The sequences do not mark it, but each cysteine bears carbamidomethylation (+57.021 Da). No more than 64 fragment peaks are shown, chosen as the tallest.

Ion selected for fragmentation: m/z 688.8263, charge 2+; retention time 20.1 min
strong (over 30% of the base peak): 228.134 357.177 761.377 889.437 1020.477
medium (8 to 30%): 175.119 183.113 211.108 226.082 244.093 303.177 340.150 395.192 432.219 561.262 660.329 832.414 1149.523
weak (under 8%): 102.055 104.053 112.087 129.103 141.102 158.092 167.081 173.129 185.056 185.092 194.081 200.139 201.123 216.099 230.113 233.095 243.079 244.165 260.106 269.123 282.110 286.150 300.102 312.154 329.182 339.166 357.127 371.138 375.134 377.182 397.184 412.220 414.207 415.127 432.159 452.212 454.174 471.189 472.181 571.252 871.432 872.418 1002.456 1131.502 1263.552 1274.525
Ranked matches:
1) LNEMGATVEEQR, probability 99%
Modified residues: none | Chemical formula: C55H93N17O22S | Calculated mass: 1375.6402 Da | Precursor mass error: -1.5 ppm | Explained intensity: 87% | Order not fixed by the main ion series: none
Ion assignments:
m/z 889.437: y8
m/z 228.134: b2
m/z 357.177: b3
m/z 1020.477: y9
m/z 761.377: y6
m/z 244.093: int(NE)
m/z 211.108: b2-NH3
m/z 340.150: b3-NH3
m/z 303.177: y2
m/z 561.262: y4
m/z 660.329: y5
m/z 183.113: int(TV-H2O)
m/z 1149.523: y10
m/z 175.119: y1
m/z 832.414: y7
m/z 432.219: y3
m/z 226.082: int(NE-H2O)
m/z 871.432: y8-H2O
m/z 375.134: int(NEM)
m/z 200.139: a2
m/z 216.099: int(NE-CO)
m/z 104.053: imm(M)
m/z 329.182: a3
m/z 286.150: y2-NH3
m/z 102.055: imm(E)
m/z 872.418: y8-NH3
m/z 1263.552: y11
m/z 230.113: int(GAT)
m/z 1131.502: y10-H2O
m/z 158.092: y1-NH3
m/z 201.123: int(TV)
m/z 471.189: b4-NH3
m/z 260.106: int(MGA)
m/z 339.166: b3-H2O
m/z 173.129: int(TV-CO)
m/z 414.207: y3-H2O
m/z 112.087: imm(R-NH3)

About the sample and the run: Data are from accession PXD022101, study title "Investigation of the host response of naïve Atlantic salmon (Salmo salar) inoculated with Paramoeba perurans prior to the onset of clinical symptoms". Species of origin: Salmo salar. Experimental condition: material: blood serum. Digestion enzyme: trypsin. Acquisition details: instrument Q Exactive, fragmentation HCD.